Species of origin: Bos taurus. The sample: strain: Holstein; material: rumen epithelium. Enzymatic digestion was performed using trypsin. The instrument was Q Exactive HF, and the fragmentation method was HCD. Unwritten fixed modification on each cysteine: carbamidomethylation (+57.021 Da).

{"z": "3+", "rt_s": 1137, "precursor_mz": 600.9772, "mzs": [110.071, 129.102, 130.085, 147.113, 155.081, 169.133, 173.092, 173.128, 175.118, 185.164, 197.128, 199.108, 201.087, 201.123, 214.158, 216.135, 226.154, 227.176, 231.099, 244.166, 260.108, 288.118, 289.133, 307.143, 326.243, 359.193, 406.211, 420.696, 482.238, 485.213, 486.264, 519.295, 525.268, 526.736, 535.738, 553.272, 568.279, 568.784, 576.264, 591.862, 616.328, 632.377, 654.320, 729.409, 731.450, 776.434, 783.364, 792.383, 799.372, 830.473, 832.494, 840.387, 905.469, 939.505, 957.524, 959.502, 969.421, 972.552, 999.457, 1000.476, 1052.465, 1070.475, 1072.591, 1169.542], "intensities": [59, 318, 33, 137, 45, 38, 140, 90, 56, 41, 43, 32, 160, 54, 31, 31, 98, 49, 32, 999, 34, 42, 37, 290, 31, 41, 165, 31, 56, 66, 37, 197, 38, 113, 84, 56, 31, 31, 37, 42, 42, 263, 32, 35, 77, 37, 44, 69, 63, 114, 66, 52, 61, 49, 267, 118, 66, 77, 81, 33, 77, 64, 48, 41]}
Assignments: 147.113 = y1+ +K, 307.143 = y2+ +C, 406.211 = y3+ +V, 519.295 = y4+ +L, 632.377 = y5+ +I, 731.450 = y6+ +V, 832.494 = y7+ +T, 216.135 = b2+ +KS, 173.092 = b3++ +E, 482.238 = b4+ +H, 553.272 = b5+ +A, 654.320 = b6+ +T, 783.364 = b7+ +E, 840.387 = b8+ +G, 420.696 = b8++, 969.421 = b9+ +E, 485.213 = b9++, 1070.475 = b10+ +T, 535.738 = b10++, 1169.542 = b11+ +V, 129.102 = y1-H2O+, 130.085 = y1-NH3+, 289.133 = y2-H2O+, 199.108 = b2-NH3+, 1052.465 = b10-H2O+, 526.736 = b10-H2O++, 576.264 = b11-H2O++, 288.118 = internal-TEG, 326.243 = internal-VIL, 110.071 = imm. H
Candidates:
- KSEHATEGETVILVCK, very high
Chemical formula: C76H129N21O27S | Error: +0.6 ppm | Matched intensity: 47% | Bond coverage: 14 of 15 | Protein match: Basigin (BSG, A0AAA9SSZ2) | Precursor neutral mass: 1799.910 Da
Likely co-fragmented peptide: KLTELGTVDPK, 2+, precursor 600.84. Ions: 244.166 = y2+, 359.193 = y3+, 616.328 = y6+, 729.409 = y7+, 957.524 = b9+, 959.502 = y9+, 1072.591 = y10+